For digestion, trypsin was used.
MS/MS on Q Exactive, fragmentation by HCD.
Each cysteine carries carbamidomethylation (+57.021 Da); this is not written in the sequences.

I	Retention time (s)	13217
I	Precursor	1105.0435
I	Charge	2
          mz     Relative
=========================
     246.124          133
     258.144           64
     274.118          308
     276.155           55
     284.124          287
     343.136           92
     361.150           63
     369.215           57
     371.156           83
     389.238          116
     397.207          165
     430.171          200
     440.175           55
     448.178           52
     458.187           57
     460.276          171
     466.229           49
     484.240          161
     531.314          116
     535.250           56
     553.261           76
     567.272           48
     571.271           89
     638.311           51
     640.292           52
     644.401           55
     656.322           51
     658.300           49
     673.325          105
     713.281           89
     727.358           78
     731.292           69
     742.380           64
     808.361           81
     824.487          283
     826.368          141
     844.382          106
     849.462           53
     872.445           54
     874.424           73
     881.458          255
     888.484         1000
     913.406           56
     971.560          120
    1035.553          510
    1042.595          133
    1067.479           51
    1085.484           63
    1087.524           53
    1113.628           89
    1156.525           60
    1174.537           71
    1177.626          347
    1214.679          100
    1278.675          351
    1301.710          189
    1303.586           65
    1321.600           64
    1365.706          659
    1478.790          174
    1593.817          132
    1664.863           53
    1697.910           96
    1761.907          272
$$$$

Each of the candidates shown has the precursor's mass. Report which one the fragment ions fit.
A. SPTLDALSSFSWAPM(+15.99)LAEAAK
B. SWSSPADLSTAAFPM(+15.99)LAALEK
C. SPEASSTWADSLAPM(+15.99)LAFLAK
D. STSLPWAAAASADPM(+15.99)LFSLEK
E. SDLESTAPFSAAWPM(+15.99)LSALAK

(B)
Matched b and y ions by option: 1 for A, 22 for B, 1 for C, 2 for D and 0 for E.

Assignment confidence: confident, 99%
Assignments:
- y2+, 276.155
- y3+, 389.238
- y4+, 460.276
- y5+, 531.314
- y6+, 644.401
- y8+, 888.484
- y9+, 1035.553
- y11+, 1177.626
- y12+, 1278.675
- y13+, 1365.706
- y14+, 1478.790
- y15+, 1593.817
- y16+, 1664.863
- y17+, 1761.907
- y17++, 881.458
- b2+, 274.118
- b3+, 361.150
- b4+, 448.178
- b7+, 731.292
- b8+, 844.382
- b12+, 1174.537
- b13+, 1321.600
- y2-H2O+, 258.144
- y8-CH4SO+, 824.487
- y9-CH4SO+, 971.560
- y10-CH4SO+, 1042.595
- y11-CH4SO+, 1113.628
- y12-CH4SO+, 1214.679
- y13-CH4SO+, 1301.710
- y17-CH4SO+, 1697.910
- y17-CH4SO++, 849.462
- y17-H2O++, 872.445
- b3-H2O+, 343.136
- b4-H2O+, 430.171
- b7-H2O+, 713.281
- b8-H2O+, 826.368
- b9-H2O+, 913.406
- b11-H2O+, 1085.484
- b12-H2O+, 1156.525
- b13-H2O+, 1303.586
- a2+, 246.124
- internal PAD, 284.124
- internal SPAD, 371.156
- internal PADL, 397.207
- internal PADLS, 484.240